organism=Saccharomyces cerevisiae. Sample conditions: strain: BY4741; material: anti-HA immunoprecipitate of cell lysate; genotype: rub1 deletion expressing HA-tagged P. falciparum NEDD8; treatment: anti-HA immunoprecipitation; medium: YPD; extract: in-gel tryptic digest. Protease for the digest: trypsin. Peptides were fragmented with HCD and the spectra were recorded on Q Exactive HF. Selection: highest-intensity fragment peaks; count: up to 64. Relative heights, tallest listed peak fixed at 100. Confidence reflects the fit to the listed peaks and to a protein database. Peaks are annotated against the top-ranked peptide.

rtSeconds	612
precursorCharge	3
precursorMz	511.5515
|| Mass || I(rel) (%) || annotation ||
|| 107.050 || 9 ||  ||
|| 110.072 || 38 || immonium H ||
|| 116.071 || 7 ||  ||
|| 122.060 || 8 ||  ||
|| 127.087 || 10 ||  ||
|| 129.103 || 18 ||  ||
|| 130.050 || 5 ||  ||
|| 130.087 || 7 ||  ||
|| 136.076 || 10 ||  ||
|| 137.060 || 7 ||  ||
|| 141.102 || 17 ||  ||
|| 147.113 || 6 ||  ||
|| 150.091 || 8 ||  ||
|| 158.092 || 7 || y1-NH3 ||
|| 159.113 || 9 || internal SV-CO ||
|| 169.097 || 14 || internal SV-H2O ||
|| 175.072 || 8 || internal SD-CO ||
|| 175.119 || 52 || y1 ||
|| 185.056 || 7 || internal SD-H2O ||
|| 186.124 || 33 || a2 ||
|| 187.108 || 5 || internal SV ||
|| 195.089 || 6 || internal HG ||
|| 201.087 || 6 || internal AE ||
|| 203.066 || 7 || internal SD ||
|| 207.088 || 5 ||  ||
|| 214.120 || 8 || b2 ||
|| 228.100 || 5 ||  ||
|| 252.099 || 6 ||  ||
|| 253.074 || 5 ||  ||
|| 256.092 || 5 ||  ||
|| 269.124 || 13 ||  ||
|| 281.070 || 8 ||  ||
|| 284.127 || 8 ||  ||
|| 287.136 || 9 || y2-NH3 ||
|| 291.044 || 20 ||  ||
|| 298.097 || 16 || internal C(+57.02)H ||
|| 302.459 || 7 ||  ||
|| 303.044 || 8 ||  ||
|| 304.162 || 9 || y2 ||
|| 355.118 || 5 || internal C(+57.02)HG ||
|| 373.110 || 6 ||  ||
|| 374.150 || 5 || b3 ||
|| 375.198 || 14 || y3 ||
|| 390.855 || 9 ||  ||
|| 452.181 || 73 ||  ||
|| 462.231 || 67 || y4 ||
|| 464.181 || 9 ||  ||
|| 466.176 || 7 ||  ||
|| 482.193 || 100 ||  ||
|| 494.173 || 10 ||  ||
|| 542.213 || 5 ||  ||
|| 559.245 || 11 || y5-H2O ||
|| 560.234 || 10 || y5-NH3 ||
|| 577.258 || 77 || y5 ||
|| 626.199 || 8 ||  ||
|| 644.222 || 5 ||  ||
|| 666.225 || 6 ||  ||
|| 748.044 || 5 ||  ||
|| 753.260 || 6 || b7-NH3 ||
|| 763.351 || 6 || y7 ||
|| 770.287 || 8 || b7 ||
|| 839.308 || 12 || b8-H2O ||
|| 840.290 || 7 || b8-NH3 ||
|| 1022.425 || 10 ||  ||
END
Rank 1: NVC(+57.02)HGSDSVDSAER
How sure: very strong
Modified residues: carbamidomethylation on C3
Bond coverage: 8 of 13
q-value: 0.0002
Order not fixed by the main ion series: N1-V2, H4-D7, S8-V9